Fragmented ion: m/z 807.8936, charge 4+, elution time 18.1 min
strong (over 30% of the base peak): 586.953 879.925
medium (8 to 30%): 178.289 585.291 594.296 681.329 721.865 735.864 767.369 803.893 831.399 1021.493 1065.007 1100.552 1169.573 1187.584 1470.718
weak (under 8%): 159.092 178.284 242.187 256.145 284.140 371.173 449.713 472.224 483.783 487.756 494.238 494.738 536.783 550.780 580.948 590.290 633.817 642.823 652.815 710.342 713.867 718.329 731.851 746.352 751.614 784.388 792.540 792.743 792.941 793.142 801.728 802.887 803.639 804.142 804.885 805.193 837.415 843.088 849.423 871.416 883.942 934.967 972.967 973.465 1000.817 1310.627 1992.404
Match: VETHNHPTAISPWPGAATGSGGEIRDEGATGR
Confidence: good
Could also be: none
Calculated mass: 3227.5344 Da | Share of listed intensity explained: 78% | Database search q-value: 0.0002 | Protein: Phosphoribosylformylglycinamidine synthase (purL, Q8XA46) | Location: 293-324 | Protein's organism: Escherichia coli | Measured neutral mass: 3227.545 Da | Residues whose order the peaks leave open: V1-E2, T3-H6, P7-A9, S20-E23, I24-D26, E27-R32
Ions assigned: y_6 (590.29), y_9^2 (487.76), y_13^2 (652.82), y_14^2 (681.33), y_15^2 (731.85), y_16^2 (767.37), y_17^2 (802.89), y_18^2 (831.40), y_19^2 (879.93), y_19^3 (586.95), y_20^2 (972.97), y_21^2 (1021.49), y_22^2 (1065.01), y_22^3 (710.34), y_30^3 (1000.82), b_6 (718.33), b_9^2 (494.24), b_10 (1100.55), b_10^2 (550.78), b_11 (1187.58), b_11^2 (594.30), b_12^2 (642.82), b_13 (1470.72), b_13^2 (735.86), b_14^2 (784.39), b_17^2 (883.94), y_19-NH3^2 (871.42), b_8-H2O^2 (449.71), b_11-H2O (1169.57), b_11-H2O^2 (585.29), b_12-H2O^2 (633.82), b_15-H2O^2 (803.89), precursor-NH3^4 (803.64), int. PW-CO (256.15), int. PW (284.14), int. SPW (371.17), Imm-W (159.09), y_20^2 isotope (973.47)

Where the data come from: The sample under study is from Escherichia coli. Recorded for this sample: fraction: peptide SEC fraction 6. Enzyme: trypsin. The mass spectrometer used was Orbitrap Fusion Lumos, with HCD as the fragmentation method.